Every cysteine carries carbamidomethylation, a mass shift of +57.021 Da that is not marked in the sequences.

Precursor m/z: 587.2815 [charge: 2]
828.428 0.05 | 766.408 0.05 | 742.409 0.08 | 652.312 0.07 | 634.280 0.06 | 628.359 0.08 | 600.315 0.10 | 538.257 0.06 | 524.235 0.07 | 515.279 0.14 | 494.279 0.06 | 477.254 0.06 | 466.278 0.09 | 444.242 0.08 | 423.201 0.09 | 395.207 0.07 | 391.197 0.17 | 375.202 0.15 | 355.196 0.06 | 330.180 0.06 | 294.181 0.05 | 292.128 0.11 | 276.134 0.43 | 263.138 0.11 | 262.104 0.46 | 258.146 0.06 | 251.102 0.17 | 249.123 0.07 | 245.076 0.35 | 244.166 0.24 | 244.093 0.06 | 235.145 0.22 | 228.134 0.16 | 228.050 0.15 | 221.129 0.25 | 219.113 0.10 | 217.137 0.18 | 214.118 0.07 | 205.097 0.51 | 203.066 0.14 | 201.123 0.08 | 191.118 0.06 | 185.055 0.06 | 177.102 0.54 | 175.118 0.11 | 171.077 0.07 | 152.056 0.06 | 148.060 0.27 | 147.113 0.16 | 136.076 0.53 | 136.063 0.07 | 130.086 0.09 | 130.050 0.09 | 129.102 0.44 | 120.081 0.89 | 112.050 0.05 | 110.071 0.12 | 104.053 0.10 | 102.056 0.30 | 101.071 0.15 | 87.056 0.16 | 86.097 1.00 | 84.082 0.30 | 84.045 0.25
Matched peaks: {"y1 +E": 148.060, "y2 +N": 262.104, "y4 +YV": 524.235, "b2 +GF": 205.097, "b3 +A": 276.134, "b4 +F": 423.201, "y1-H2O": 130.050, "y2-H2O": 244.093, "y2-NH3": 245.076, "y5-H2O": 634.280, "a2": 177.102, "a4": 395.207, "internal-FVQ": 375.202, "internal-VQY": 391.197, "imm E-H2O": 84.045, "imm N": 87.056, "imm Q": 101.071, "imm E": 102.056, "imm F": 120.081, "imm Y": 136.076}
ID: GFAFVQYVNE
Certainty: 99%
Modifications: none | Molecular formula: C56H76N12O16 | Matched intensity: 49% | Bonds covered: 6 of 9 | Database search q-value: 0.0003 | Observed mass: 1172.548 Da | Peptide ends: one end was not made by the enzyme | Residues the ladder does not order: G1-F2, V5-Q6, Y7-V8

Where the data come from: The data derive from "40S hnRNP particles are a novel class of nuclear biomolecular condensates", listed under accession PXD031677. The sample was taken from Homo sapiens. Proteolysis: trypsin.